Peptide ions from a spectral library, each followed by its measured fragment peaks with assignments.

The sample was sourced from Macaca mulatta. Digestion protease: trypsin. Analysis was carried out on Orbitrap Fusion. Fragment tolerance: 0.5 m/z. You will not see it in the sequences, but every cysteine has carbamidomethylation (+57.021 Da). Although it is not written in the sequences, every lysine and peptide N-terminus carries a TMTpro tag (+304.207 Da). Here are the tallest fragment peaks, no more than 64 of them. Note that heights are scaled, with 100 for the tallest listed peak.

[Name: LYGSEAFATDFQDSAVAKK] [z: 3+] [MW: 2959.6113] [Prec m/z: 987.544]
Product m/z | Rel. Int. | annotation
451.20 | 49.5 | y1
452.27 | 43.8 | 
606.37 | 64.7 | 
606.85 | 28.4 | y11^3 or y6^2
664.36 | 37.8 | 
665.35 | 21.7 | 
734.39 | 43.3 | 
735.37 | 29.5 | 
801.45 | 36.3 | y9^2
801.88 | 30.5 | 
841.00 | 33.2 | 
854.39 | 20.4 | b5
883.54 | 26.5 | y2
925.42 | 41.3 | b6
940.76 | 25.3 | 
954.57 | 55.0 | y3 or b15^2
972.09 | 21.7 | 
1007.49 | 40.8 | 
1008.47 | 23.3 | 
1014.10 | 26.2 | 
1053.45 | 34.5 | y4
1053.98 | 23.4 | y14^2
1054.70 | 21.7 | 
1058.31 | 20.5 | 
1061.65 | 22.5 | 
1071.26 | 86.0 | 
1072.14 | 20.9 | 
1082.53 | 20.9 | 
1090.00 | 19.9 | 
1093.95 | 20.8 | 
1094.41 | 38.7 | 
1094.77 | 58.0 | 
1121.73 | 20.9 | 
1143.53 | 35.6 | b8
1165.04 | 28.9 | 
1165.42 | 46.8 | 
1165.82 | 76.6 | 
1190.67 | 28.9 | y17^2
1255.61 | 39.6 | b18^2
1256.17 | 33.7 | 
1256.58 | 21.2 | 
1262.27 | 32.1 | 
1262.72 | 100.0 | 
1263.25 | 69.6 | 
1263.59 | 60.1 | 
1263.97 | 65.8 | 
1264.32 | 61.1 | 
1264.66 | 47.6 | 
1265.17 | 38.8 | 
1272.16 | 48.6 | y18^2
1272.84 | 55.2 | 
1359.61 | 62.5 | b10
1399.72 | 22.6 | 
1400.20 | 40.0 | 
1400.74 | 45.8 | 
1401.25 | 39.9 | 
1401.69 | 21.7 | 
1402.21 | 53.1 | 
1402.67 | 73.0 | 
1403.16 | 99.0 | 
1403.69 | 80.4 | 
1404.16 | 41.7 | 
1506.66 | 21.8 | b11
1749.68 | 34.6 | b13
ID confidence: secure

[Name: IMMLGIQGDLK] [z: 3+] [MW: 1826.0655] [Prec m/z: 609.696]
Product m/z | Rel. Int. | annotation
301.07 | 5.2 | 
388.28 | 3.3 | 
414.16 | 2.8 | 
423.75 | 5.8 | y5-H2O^2
425.72 | 10.3 | b5^2
426.24 | 3.7 | 
432.72 | 13.0 | y5^2
433.26 | 4.0 | 
450.35 | 5.8 | 
451.28 | 100.0 | y1
452.24 | 13.5 | y1 M+1
471.21 | 4.4 | 
481.79 | 4.2 | 
482.26 | 60.6 | b6^2
482.75 | 23.6 | 
483.31 | 4.9 | 
517.75 | 4.5 | y7^2
546.33 | 12.7 | b7^2 or y2-H2O
546.97 | 5.8 | 
549.28 | 3.8 | b2
564.37 | 28.1 | y2
565.35 | 5.6 | 
566.36 | 2.3 | 
574.30 | 3.6 | y8^2
574.79 | 27.7 | 
575.37 | 17.8 | 
584.28 | 4.9 | 
597.68 | 2.7 | 
598.05 | 2.3 | 
598.43 | 3.4 | 
603.64 | 5.3 | 
631.83 | 4.5 | 
632.32 | 43.7 | b9^2
632.82 | 26.6 | 
633.40 | 3.3 | 
661.30 | 2.6 | y3-H2O
674.85 | 2.6 | 
679.39 | 16.7 | y3
679.86 | 2.8 | b10-H2O^2
680.33 | 13.2 | 
688.46 | 8.9 | 
688.86 | 85.5 | b10^2
689.31 | 61.8 | 
689.77 | 13.8 | 
690.43 | 6.2 | 
715.30 | 2.3 | 
718.42 | 9.2 | y4-H2O
719.37 | 2.7 | 
735.44 | 3.5 | 
736.39 | 49.6 | y4
736.81 | 2.4 | 
737.39 | 13.7 | 
793.42 | 16.4 | b4
794.38 | 3.7 | b4 M+1
846.50 | 4.0 | y5-H2O
847.45 | 2.6 | 
850.45 | 35.9 | b5
851.45 | 11.8 | b5 M+1
864.45 | 11.0 | y5
865.44 | 3.6 | y5 M+1
963.52 | 33.4 | b6
964.55 | 11.4 | b6 M+1
1263.61 | 6.3 | b9
1264.63 | 2.4 | b9 M+1
ID confidence: secure